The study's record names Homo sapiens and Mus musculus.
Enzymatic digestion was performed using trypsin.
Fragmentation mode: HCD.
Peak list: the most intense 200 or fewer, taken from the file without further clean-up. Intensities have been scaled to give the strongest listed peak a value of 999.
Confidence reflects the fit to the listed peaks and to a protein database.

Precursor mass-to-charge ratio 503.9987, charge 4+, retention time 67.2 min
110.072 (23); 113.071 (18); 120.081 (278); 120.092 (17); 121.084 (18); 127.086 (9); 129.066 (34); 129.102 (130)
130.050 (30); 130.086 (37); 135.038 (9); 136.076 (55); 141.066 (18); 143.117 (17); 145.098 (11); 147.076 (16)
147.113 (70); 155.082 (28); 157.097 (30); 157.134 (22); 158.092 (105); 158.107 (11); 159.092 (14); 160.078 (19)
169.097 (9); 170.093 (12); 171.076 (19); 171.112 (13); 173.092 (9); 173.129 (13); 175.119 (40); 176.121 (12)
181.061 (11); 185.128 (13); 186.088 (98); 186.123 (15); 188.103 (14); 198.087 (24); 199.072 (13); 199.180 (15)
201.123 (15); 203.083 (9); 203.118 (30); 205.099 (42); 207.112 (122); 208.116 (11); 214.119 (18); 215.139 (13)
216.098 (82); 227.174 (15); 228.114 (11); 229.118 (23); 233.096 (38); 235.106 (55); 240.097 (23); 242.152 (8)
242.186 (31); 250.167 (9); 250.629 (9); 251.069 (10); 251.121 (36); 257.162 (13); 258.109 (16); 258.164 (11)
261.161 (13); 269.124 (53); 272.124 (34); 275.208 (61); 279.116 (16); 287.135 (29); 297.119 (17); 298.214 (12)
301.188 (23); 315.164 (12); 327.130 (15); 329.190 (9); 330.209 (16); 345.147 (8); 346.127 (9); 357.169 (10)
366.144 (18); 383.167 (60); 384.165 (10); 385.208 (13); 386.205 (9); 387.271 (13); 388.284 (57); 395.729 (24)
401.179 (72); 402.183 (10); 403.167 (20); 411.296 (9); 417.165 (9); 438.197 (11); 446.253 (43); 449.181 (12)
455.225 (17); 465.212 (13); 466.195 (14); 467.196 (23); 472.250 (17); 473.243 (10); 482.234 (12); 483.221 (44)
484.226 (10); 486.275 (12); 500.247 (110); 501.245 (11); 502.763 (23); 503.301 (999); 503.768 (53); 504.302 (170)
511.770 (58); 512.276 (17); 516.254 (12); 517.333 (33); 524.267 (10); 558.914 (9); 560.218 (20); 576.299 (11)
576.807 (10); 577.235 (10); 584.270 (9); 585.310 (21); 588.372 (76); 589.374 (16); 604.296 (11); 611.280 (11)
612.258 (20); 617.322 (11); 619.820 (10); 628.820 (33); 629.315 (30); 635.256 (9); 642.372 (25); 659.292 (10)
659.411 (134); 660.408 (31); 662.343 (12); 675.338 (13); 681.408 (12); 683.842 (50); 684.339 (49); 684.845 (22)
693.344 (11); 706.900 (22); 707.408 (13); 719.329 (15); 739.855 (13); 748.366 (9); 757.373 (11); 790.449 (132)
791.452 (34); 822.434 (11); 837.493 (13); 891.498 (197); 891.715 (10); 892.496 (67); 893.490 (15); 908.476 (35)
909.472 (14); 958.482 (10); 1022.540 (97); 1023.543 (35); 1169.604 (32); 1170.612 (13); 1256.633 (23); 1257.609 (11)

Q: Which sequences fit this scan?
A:
* NATNVEQSFMTMAAEIKK: 99%

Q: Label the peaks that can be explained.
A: {"120.081": "imm F", "891.498": "y8+", "659.411": "y6+", "790.449": "y7+", "129.102": "y1-H2O+", "207.112": "internal SF-CO", "500.247": "b5+", "158.092": "a2+", "186.088": "b2+", "1022.540": "y9+", "216.098": "internal TN", "588.372": "y5+", "401.179": "b4+", "147.113": "y1+", "892.496": "y8+ 13C", "275.208": "y2+", "383.167": "b4-H2O+", "511.770": "y9++", "235.106": "internal SF", "269.124": "b3-H2O+", "683.842": "y12-H2O++", "684.339": "y12-H2O++ 13C", "483.221": "b5-NH3+", "446.253": "y8++", "205.099": "internal MT-CO", "233.096": "internal MT", "130.086": "y1-NH3+", "251.121": "internal FM-CO", "1023.543": "y9+ 13C", "791.452": "y7+ 13C", "272.124": "internal AAE", "517.333": "y4+", "628.820": "y11++", "1169.604": "y10+", "242.186": "internal IK", "287.135": "b3+", "155.082": "internal AT-H2O", "198.087": "internal TN-H2O", "395.729": "y7++", "467.196": "internal SFMT", "240.097": "internal EQ-H2O", "1256.633": "y11+", "229.118": "internal VE", "684.845": "y12-H2O++ 13C2", "585.310": "y10++", "612.258": "b6-NH3+", "403.167": "internal MAAE", "121.084": "imm F 13C", "214.119": "internal NV", "512.276": "y9++ 13C", "472.250": "a5+", "589.374": "y5+ 13C", "330.209": "y6++", "279.116": "internal FM", "258.109": "internal EQ", "186.123": "internal NV-CO", "201.123": "internal VE-CO", "188.103": "internal TN-CO", "1170.612": "y10+ 13C", "385.208": "internal AAEI", "482.234": "b5-H2O+", "208.116": "internal SF-CO 13C", "611.280": "b6-H2O+", "501.245": "b5+ 13C", "757.373": "y13++", "145.098": "internal AT-CO", "619.820": "y11-H2O++", "402.183": "b4+ 13C", "484.226": "b5-NH3+ 13C", "173.092": "internal AT", "386.205": "internal ATNV", "748.366": "y13-H2O++", "250.167": "y4-H2O++", "203.083": "internal MA"}

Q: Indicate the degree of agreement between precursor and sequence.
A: The calculated m/z equals 504.0000; accordingly, the error equals -2.5 ppm.